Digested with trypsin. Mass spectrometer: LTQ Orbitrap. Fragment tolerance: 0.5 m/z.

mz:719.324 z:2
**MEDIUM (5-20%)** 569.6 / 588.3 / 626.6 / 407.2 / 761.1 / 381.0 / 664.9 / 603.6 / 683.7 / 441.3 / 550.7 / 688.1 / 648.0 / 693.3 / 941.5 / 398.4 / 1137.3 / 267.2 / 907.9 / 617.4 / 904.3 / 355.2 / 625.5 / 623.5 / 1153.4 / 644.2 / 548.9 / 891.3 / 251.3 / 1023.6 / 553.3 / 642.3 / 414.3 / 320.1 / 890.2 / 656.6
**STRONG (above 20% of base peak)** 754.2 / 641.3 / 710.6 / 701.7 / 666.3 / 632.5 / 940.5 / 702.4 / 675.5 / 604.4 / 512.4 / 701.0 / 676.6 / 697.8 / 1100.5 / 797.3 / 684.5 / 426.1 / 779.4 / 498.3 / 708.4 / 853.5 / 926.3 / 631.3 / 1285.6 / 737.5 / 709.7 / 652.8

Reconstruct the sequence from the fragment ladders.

In neutral form, the 2+ precursor at m/z 719.324 has a mass of 1436.633 Da.

y ladder from the C-terminus, baseline water + proton = 19.018:
y2 267.2: +248.2 = a gap that may be F + T, or M(+15.99) + T (this step gives no order)
y3 398.4: +131.2 = M
y4 512.4: +114.0 = N
y5 641.3: +128.9 = E
y6 754.2: +112.9 = L/I
y7 853.5: +99.3 = V
y8 940.5: +87.0 = S
y9 1100.5: +160.0 = C(+57.02)
Gap between the last y ion and the whole peptide (MH+): 337.1 = an unread stretch

The b series is read from the N-terminus and starts from a proton (1.007):
b? 498.3: +497.3 = an unread stretch
b? 684.5: +186.2 = a gap that may be W, or A + D, or E + G, or S + V (this step gives no order)
b? 797.3: +112.8 = L/I
b? 926.3: +129.0 = E
b? 1285.6: +359.3 = an unread stretch
From the final b ion to the full peptide (MH+, water subtracted): 134.0 = an unread stretch

The complement of y 267.2 lies 114.2 from b 1285.6: N

Sequence with mass gaps: <gap 337.1>C[+57.0215]SVLENMN<gap 134.0>. L = Leu or Ile.

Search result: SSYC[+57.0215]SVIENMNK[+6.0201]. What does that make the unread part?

337.1 = SSY (calculated 337.127)
134.0 = K[+6.0201] (calculated 134.115)
Peptide mass: 1436.637 Da (calculated).

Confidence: 99%
Identified fragments:
754.2 → y6+
641.3 → y5+
710.6 → p-H2O++
666.3 → b6-H2O+
632.5 → y10++
940.5 → y8+
512.4 → y4+
1100.5 → y9+
797.3 → b7+
684.5 → b6+
779.4 → b7-H2O+
498.3 → b4+
853.5 → y7+
926.3 → b8+
1285.6 → b11+
550.7 → y9++
941.5 → y8+ iso1
398.4 → y3+
267.2 → y2+
1153.4 → b10-H2O+
642.3 → y5+ iso1
320.1 → b3-H2O+